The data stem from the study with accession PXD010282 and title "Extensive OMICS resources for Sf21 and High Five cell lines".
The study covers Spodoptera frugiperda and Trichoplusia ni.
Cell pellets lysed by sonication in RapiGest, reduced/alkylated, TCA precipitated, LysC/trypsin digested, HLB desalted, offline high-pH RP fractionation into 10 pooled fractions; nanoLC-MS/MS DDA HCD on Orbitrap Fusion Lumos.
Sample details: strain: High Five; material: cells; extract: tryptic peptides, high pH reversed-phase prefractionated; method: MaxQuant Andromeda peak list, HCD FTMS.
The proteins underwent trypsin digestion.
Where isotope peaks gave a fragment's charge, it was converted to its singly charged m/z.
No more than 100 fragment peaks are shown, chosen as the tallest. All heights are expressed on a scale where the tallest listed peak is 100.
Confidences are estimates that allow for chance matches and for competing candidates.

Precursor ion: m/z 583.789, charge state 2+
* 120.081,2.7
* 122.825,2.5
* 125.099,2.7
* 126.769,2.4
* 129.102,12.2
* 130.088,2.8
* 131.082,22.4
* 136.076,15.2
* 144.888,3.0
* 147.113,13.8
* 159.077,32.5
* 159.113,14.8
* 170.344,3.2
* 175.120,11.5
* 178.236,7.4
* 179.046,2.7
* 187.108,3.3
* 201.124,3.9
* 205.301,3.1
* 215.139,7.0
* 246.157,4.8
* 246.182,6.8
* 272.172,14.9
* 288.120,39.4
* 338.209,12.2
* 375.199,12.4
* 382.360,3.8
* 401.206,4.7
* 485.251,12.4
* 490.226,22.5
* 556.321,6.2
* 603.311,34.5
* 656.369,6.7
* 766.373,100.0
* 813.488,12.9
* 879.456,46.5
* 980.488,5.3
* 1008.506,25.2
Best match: SAELYLDEAR
Est. probability: 99%
Chemical formula: C50H79N13O19
Monoisotopic mass: 1165.5615 Da
Bonds covered: 8 of 9
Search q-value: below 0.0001
Assigned peaks: y1 at 175.120 | y2 at 246.157 | y3 at 375.199 | y4 at 490.226 | y5 at 603.311 | y6 at 766.373 | y7 at 879.456 | y8 at 1008.506 | b2 at 159.077 | b3 at 288.120 | b4 at 401.206 | a2 at 131.082 | imm(Y) at 136.076